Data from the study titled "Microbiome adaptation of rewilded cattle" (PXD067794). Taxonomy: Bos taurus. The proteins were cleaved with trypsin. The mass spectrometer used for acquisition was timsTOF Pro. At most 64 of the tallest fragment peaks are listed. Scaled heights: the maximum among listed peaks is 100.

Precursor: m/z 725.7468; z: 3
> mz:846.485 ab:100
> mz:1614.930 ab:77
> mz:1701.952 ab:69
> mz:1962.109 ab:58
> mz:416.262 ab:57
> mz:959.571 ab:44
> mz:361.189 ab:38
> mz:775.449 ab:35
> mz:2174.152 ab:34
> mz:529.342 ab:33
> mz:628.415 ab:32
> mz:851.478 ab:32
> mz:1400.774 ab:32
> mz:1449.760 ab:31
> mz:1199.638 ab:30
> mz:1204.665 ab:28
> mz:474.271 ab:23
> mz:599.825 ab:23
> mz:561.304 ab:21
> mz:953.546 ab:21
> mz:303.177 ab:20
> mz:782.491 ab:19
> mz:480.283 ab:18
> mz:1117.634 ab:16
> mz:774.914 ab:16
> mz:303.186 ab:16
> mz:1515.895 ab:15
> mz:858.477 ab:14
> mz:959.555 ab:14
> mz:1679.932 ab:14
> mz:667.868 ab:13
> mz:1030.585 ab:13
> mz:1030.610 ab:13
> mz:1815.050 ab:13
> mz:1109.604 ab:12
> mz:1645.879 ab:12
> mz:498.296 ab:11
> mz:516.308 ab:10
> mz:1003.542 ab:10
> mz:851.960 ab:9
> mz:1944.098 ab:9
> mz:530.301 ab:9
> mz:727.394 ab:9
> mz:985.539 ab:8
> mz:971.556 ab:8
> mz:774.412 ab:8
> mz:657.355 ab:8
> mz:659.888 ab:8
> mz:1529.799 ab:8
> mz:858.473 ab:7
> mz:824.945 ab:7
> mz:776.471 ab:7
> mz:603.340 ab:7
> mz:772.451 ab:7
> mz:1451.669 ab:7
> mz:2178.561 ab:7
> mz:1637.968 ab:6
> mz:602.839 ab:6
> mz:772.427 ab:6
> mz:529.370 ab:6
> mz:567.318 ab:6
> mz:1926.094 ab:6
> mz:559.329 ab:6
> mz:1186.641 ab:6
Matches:
1. NVFISPLSISSALAM(+15.99)VLLGAR	secure
Mods: oxidation on M15; Elemental formula: C98H167N25O28S; Calculated monoisotopic mass: 2174.2133 Da; Error: +2.4 ppm; Source protein: Serpin B6 (SERPINB6, A0A3Q1MJK1); Taxon: Bos taurus; Measured neutral mass: 2174.219 Da
Interpreted peaks:
303.177,y3+
361.189,b3+
416.262,y4+
474.271,b4+
480.283,y9++
529.342,y5+
559.329,y11++
561.304,b5+
602.839,y12++
603.340,y12++ iso1
628.415,y6+
775.449,y7+
782.491,y8-CH4SO+
846.485,y8+
851.478,y17++
858.473,b8+
953.546,b9-H2O+
959.571,y9+
971.556,b9+
1030.610,y10+
1117.634,y11+
1199.638,b12-NH3+
1204.665,y12+
1400.774,b14+
1529.799,b15-H2O+
1614.930,y16+
1637.968,y17-CH4SO+
1701.952,y17+
1815.050,y18+
1944.098,y19-H2O+
1962.109,y19+